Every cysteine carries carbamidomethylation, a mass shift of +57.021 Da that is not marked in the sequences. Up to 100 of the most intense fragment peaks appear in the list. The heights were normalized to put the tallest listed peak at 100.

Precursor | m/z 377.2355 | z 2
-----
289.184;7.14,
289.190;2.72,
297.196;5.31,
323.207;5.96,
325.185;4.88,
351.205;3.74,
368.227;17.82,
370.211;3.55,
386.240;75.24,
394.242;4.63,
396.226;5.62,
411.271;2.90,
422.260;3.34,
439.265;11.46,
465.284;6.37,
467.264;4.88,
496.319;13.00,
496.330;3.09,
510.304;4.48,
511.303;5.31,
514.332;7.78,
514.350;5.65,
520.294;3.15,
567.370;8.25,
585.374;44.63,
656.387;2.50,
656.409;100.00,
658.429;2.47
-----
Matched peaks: 289.184: y3 | 386.240: y4 | 514.332: y5 | 585.374: y6 | 656.409: y7 | 368.227: b4 | 465.284: b5 | 351.205: b4-17
Hits: {"PAAKPAAK": 0.99}
Modifications: none; Chemical formula: C34H60N10O9; Intensity explained: 72%; Cleavages seen: 5 of 7; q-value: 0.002; Stretches of unproven order: A6-K8

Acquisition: The protease here was trypsin. Instrument of acquisition: timsTOF HT.